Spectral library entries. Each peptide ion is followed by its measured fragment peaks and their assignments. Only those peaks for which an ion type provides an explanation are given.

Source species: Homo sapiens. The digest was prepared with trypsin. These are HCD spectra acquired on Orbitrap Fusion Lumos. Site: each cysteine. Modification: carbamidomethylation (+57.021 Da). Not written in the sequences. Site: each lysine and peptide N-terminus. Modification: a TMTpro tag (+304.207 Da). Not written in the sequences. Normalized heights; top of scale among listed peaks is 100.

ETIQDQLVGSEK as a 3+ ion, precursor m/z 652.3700
(244.093,40) <QD internal>
(305.214,4) <whole tag>
(353.707,4) <y4-18^2>
(357.177,5) <IQD internal>
(372.151,14) <QDQ internal>
(434.258,13) <b1>
(451.321,36) <y1>
(517.295,10) <b2-18>
(535.305,52) <b2>
(580.363,19) <y2>
(620.394,7) <a3>
(630.379,8) <b3-18>
(648.389,87) <b3>
(667.395,25) <y3>
(706.406,11) <y4-18>
(724.416,100) <y4>
(776.448,44) <b4>
(805.474,4) <y5-18>
(823.485,34) <y5>
(891.475,31) <b5>
(936.569,6) <y6>
(991.537,5) <a6>
(1019.533,44) <b6>
(1132.615,11) <b7>
Estimated confidence: confident, 99%

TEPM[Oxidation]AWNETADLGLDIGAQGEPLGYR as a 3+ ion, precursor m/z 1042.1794
(159.091,31) <immonium W>
(175.119,18) <y1>
(244.092,16) <NE internal>
(286.139,16) <DLG internal>
(395.203,18) <y3>
(406.262,12) <b1>
(535.305,75) <b2>
(605.340,100) <y5>
(734.383,11) <y6>
(779.392,36) <b4>
(786.432,11) <b5-64>
(791.403,42) <y7>
(850.430,76) <b5>
(919.462,29) <y8>
(990.499,27) <y9>
(1008.513,11) <a6>
(1036.508,50) <b6>
(1047.521,98) <y10>
(1150.552,15) <b7>
(1151.553,17) <b7 iso1>
(1160.604,38) <y11>
(1161.607,41) <y11 iso1>
(1275.632,45) <y12>
(1279.590,13) <b8>
(1280.597,18) <b8 iso1>
(1388.713,17) <y13>
(1445.737,47) <y14>
(1446.739,68) <y14 iso1>
Estimated confidence: confident, 99%

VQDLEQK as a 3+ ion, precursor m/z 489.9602
(226.164,2) <y1^2>
(243.134,2) <LE internal>
(244.093,4) <QD internal>
(281.680,7) <y2-17^2>
(305.215,12) <whole tag>
(376.289,5) <a1>
(404.284,32) <b1>
(451.321,39) <y1>
(532.343,14) <b2>
(561.369,4) <y2-18>
(562.353,18) <y2-17>
(579.380,23) <y2>
(630.343,3) <b3-17>
(647.369,100) <b3>
(690.412,7) <y3-18>
(691.402,1) <y3-17>
(708.422,10) <y3>
(732.459,3) <a4>
(760.454,14) <b4>
(861.502,1) <a5>
(889.496,6) <b5>
Estimated confidence: confident, 99%

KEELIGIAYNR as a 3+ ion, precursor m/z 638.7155
(136.076,43) <immonium Y>
(175.119,100) <y1>
(305.214,47) <whole tag>
(498.304,80) <b3^2>
(523.262,43) <y4>
(554.846,84) <b4^2>
(611.389,43) <b5^2>
(693.369,99) <y6>
(696.442,44) <b7^2>
(731.960,85) <b8^2>
(806.452,53) <y7>
(919.536,71) <y8>
(1048.574,42) <y9>
(1177.619,48) <y10>
(1178.623,55) <y10 iso1>
Estimated confidence: confident, 99%